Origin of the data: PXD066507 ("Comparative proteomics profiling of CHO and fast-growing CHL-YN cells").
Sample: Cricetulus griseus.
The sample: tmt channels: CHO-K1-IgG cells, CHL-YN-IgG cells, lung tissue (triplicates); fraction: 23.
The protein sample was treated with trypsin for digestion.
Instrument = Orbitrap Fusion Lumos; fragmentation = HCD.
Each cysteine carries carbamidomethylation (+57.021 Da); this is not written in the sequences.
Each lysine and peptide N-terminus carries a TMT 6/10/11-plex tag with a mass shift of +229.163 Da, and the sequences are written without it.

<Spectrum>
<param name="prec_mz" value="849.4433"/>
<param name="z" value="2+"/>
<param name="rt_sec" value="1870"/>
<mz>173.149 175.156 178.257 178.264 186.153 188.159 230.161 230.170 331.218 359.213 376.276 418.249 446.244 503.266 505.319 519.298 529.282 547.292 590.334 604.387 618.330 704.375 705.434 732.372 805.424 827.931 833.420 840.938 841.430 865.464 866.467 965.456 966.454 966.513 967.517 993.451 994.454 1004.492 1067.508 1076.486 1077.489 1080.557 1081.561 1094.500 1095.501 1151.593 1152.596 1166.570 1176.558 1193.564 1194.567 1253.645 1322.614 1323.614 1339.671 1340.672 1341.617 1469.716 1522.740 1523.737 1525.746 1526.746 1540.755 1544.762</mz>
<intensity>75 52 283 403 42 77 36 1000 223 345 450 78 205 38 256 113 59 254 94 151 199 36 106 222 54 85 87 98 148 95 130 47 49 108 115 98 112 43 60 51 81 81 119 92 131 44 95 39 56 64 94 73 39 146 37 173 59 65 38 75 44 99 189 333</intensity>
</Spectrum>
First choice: ESTANTCTVEK
Confidence: very strong, 99%
Formula: C64[13C]8H122N16[15N]2O26S; Precursor error: +0.8 ppm; Cleavages seen: 10 of 10; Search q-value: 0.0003; Precursor neutral mass: 1696.872 Da
What each peak is:
m/z 230.17: tag ion
m/z 331.22: a1+
m/z 359.21: b1+
m/z 376.28: y1+
m/z 418.25: a2+
m/z 446.24: b2+
m/z 505.32: y2+
m/z 519.30: a3+
m/z 529.28: b3-H2O+
m/z 547.29: b3+
m/z 590.33: a4+
m/z 604.39: y3+
m/z 618.33: b4+
m/z 704.38: a5+
m/z 705.43: y4+
m/z 732.37: b5+
m/z 805.42: a6+
m/z 833.42: b6+
m/z 865.46: y5+
m/z 965.46: a7+
m/z 966.45: a7+ iso1
m/z 966.51: y6+
m/z 967.52: y6+ iso1
m/z 993.45: b7+
m/z 994.45: b7+ iso1
m/z 1076.49: b8-H2O+
m/z 1080.56: y7+
m/z 1094.50: b8+
m/z 1151.59: y8+
m/z 1193.56: b9+
m/z 1322.61: b10+
m/z 1339.67: y10+